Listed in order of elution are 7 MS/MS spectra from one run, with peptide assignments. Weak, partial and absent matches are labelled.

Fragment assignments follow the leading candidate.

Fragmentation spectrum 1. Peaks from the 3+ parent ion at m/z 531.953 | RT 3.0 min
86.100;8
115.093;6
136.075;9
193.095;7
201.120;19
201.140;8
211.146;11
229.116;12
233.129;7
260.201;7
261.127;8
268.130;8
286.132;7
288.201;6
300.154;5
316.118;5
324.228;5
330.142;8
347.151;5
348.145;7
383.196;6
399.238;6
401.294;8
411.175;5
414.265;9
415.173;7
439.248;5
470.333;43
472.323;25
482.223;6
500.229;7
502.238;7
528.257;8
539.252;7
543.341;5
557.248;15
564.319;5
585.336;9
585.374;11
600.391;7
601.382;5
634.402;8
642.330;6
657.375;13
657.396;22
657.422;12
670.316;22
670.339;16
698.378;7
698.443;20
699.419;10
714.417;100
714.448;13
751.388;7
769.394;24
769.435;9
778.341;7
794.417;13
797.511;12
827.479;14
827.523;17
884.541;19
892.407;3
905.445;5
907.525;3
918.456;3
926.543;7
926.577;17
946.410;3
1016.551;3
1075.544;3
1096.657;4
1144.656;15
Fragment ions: y4 (470.333), y6 +ID (698.443), y7 +V (797.511), y8 +S (884.541), y10 +PY (1144.656), b2 +DL (229.116), y10-NH3(2+) (564.319), b3-H2O (268.130), b7-H2O (778.341), a2 (201.120), int. PLL (324.228), imm. Y (136.075)
Best hit: DLGYPYSVIDPLLK picked at isotope +1
Match probability: 99%
Modifications: none
Molecular formula: C76H117N15O22
Monoisotopic mass: 1591.8498 Da
Protein match: NH(3)-dependent NAD(+) synthetase (nadE, O25096)
Neutral mass: 1592.837 Da (M+1 peak)

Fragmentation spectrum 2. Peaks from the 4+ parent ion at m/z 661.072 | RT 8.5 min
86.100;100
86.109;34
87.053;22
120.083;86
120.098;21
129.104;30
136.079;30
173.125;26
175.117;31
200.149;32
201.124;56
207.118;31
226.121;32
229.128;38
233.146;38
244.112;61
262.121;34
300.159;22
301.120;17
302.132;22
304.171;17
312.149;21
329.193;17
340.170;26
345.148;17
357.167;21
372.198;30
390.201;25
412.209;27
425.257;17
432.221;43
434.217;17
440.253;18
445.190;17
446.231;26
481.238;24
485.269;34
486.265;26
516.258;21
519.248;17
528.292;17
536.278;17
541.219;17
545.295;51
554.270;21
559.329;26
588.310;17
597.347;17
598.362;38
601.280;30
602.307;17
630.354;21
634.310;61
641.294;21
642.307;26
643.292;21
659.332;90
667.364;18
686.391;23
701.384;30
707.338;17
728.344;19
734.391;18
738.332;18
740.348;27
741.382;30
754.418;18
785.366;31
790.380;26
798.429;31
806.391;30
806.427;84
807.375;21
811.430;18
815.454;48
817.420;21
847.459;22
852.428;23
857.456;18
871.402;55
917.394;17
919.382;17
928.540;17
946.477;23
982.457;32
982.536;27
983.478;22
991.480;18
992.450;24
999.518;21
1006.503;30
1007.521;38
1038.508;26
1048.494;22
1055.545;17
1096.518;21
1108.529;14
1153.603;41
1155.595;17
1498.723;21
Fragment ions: y1 +R (175.117), y3 +QE (432.221), y4 +I (545.295), y6 +FN (806.427), y9 +FSL (1153.603), b5 (485.269), b6 +I (598.362), b2-H2O (226.121), b7-H2O (667.364), b8-H2O (798.429), b19-NH3(2+) (983.478), b21-H2O(2+) (1096.518), imm. F (120.083)
Best hit: KN[Deamidated]GALISMENGEATAFSLFNIQER
Match probability: 80%
Alternatives: something else, 20%
Neutral mass: 2640.259 Da

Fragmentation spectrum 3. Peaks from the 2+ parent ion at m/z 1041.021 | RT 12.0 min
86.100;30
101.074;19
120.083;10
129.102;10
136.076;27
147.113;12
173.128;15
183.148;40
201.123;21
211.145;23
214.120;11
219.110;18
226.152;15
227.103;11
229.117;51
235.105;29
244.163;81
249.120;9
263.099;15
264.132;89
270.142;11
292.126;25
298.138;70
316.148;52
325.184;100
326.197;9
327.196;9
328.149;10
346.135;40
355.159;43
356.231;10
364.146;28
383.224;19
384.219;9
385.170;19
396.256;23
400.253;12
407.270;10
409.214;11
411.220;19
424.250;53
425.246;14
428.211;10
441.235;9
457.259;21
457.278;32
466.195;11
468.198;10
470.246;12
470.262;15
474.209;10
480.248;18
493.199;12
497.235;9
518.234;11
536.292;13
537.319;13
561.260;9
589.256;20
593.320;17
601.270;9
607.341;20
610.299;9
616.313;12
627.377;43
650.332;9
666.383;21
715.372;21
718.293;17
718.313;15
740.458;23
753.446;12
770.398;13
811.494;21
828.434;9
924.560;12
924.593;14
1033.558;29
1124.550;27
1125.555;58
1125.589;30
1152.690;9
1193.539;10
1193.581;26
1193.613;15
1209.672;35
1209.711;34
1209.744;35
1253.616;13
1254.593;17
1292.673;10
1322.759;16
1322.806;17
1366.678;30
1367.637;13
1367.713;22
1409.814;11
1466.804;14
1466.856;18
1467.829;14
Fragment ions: y1 +K (147.113), y3 +LF (407.270), y5 +AE (607.341), y6 +Y (770.398), y9 +PEQ (1124.550), y10 +E (1253.616), y11 +L (1366.678), b2 +[Carbamidomethyl]-AY (292.126), b5 +PLN (616.313), b6 +V (715.372), y1-H2O (129.102), a2 (264.132), imm. F (120.083), imm. Y (136.076)
Best hit: [Carbamidomethyl]-AYPLNVLEPEQYAELFK
Match probability: 40%
Alternatives: something else, 60%
Neutral mass: 2080.027 Da

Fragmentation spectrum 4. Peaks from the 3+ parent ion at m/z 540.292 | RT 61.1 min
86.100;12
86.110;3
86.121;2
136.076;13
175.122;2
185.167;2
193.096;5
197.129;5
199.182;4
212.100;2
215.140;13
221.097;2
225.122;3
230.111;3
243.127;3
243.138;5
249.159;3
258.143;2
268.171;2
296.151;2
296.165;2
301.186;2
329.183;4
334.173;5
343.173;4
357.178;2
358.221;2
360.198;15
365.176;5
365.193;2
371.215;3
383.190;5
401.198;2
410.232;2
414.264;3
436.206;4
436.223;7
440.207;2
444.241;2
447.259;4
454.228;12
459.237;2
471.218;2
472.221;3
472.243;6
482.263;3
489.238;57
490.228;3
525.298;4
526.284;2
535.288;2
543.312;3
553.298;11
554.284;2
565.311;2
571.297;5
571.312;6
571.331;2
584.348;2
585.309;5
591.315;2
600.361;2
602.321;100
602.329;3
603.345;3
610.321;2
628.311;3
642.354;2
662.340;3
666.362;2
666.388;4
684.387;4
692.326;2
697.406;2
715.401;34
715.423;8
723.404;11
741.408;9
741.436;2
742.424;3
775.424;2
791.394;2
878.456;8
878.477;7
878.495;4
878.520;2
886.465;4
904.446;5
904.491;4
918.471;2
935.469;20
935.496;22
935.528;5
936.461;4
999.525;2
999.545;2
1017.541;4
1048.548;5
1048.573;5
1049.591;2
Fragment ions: y1 +R (175.122), y3 +NA (360.198), y4 +E (489.238), y5 +L (602.329), y6 +L (715.401), y7 +Y (878.477), y8 +G (935.496), y9 +I (1048.573), b2 +EL (243.138), b4 +AS (401.198), b5 +A (472.243), b6 +V (571.312), b7 +I (684.387), b8 +G (741.408), b9 +Y (904.491), y3-NH3 (343.173), y4-NH3 (472.221), y5-NH3 (585.309), y6-H2O (697.406), y8-NH3 (918.471), y8-H2O(2+) (459.237), y10-H2O(2+) (565.311), b2-H2O (225.122), b3-H2O (296.165), b4-H2O (383.190), b5-H2O (454.228), b6-H2O (553.298), b7-H2O (666.388), b8-H2O (723.404), b9-H2O (886.465), b10-H2O (999.545), a2 (215.140), a6 (543.312), int. SAV (258.143), int. ASAV (329.183), int. LEN (357.178), int. IGYL (447.259), imm. Y (136.076)
Best hit: ELASAVIGYLLENAR
Match probability: 75%
Alternatives: something else, 25%
Neutral mass: 1617.854 Da

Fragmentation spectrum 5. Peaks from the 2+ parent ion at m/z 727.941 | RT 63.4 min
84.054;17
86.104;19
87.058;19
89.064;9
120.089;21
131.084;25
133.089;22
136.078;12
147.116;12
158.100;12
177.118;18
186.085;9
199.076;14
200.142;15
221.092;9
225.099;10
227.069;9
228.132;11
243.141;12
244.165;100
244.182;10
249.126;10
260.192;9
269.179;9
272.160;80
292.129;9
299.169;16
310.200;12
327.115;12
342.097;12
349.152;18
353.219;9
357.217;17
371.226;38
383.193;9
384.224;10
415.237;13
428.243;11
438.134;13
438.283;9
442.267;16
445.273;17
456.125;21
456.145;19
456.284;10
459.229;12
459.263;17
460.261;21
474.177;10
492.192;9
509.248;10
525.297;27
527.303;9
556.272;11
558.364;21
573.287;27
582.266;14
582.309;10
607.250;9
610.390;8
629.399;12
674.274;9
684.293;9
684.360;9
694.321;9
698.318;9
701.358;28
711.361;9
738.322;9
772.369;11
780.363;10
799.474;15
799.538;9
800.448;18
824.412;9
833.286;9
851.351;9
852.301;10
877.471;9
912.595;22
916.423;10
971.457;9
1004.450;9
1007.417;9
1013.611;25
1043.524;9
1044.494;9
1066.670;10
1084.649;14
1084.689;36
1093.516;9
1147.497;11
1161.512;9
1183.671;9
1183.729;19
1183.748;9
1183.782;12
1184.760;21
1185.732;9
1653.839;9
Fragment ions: y2 +LK (260.192), y4 +NA (445.273), y5 +L (558.364), y6 +A (629.399), y9 +LAV (912.595), y11 +AT (1084.689), y12 +V (1183.748), b2 +[Carbamidomethyl]-TL (272.160), b3 +V (371.226), b4 +A (442.267), y4-NH3 (428.243), y11-H2O (1066.670), b3-H2O (353.219), b5-H2O (525.297), a2 (244.165), int. ATLA (357.217)
Best hit: [Carbamidomethyl]-TLVATLAVALNALK
Match probability: 70%
Alternatives: something else, 30%
Neutral mass: 1453.867 Da

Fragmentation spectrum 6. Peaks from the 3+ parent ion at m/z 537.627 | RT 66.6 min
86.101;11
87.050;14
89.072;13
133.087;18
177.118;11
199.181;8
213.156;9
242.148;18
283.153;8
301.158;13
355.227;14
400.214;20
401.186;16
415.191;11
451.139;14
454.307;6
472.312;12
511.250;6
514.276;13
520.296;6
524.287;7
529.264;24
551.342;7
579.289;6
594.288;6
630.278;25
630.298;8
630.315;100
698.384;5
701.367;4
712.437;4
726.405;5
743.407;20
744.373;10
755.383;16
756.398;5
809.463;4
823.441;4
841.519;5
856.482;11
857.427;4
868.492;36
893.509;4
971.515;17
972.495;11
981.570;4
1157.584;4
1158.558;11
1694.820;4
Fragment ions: y4 (400.214), y5 +E (529.264), y6 +T (630.315), y7 +I (743.407), y8 +L (856.482), y9 +D (971.515), y10 +W (1157.584), y10(2+) (579.289), b3 +AGI (242.148), b5 +LV (454.307), b8 +WDL (868.492), b9 +I (981.570), y5-H2O (511.250)
Best hit: AGILVWDLITEVN[Ammonia-loss]GK
Match probability: 75%
Alternatives: something else, 25%
Neutral mass: 1609.859 Da

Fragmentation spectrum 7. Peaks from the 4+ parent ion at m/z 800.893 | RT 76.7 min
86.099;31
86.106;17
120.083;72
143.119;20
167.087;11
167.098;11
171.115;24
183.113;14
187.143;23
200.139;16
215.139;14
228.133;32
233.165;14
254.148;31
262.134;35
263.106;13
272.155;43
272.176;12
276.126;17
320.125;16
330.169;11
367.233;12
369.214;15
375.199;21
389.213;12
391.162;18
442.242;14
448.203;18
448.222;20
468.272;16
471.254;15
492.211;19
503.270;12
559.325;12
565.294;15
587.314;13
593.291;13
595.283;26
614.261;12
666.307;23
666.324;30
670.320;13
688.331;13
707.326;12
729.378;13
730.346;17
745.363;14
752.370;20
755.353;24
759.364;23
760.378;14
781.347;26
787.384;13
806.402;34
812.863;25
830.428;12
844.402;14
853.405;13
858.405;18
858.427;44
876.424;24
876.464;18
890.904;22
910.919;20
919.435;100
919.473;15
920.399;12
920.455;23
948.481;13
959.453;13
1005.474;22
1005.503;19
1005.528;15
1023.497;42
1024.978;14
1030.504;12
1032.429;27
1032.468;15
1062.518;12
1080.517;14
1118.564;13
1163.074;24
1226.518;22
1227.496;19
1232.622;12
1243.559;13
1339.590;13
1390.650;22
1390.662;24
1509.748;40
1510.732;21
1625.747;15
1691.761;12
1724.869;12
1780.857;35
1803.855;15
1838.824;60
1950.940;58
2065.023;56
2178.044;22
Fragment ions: y3 +WDK (448.222), y4 +F (595.283), y5 +A (666.324), y6 +D (781.347), y8 +NH (1032.468), y9 +H[Carbamidomethyl] (1226.518), y10(2+) +L (670.320), y12 +GL (1509.748), y12(2+) (755.353), y13(2+) +D (812.863), y15 +GV (1780.857), y16(2+) +G (919.435), y17 +L (1950.940), y18 +N (2065.023), y19 +L (2178.044), y20(2+) +F (1163.074), b2 +VA (171.115), b9 (876.464), b10 +F (1023.497), y14-H2O(2+) (853.405), y16-NH3(2+) (910.919), y19-H2O(2+) (1080.517), b3-H2O (254.148), b4-H2O (367.233), b8-H2O (787.384), b9-H2O (858.427), b10-H2O (1005.503), b12-H2O (1232.622), a2 (143.119), int. TL-CO (187.143), int. LN-CO (200.139), int. TL (215.139), int. LN (228.133), int. DFG (320.125), int. DFGA (391.162), imm. L/I (86.099), imm. F (120.083)
Best hit: VATLTDFGAFLNLGGVDGLLH[Carbamidomethyl]NHDAFWDK
Match probability: 75%
Alternatives: VATLTDFGAFLNLGGVDGLLHNH[Carbamidomethyl]DAFWDK, 15%
These differ only in where the modification sits.
Protein match: Small ribosomal subunit protein bS1 (rpsA, P56008)
Neutral mass: 3199.543 Da

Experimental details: Recorded for this sample: organism: Helicobacter pylori. Cleavage enzyme: trypsin.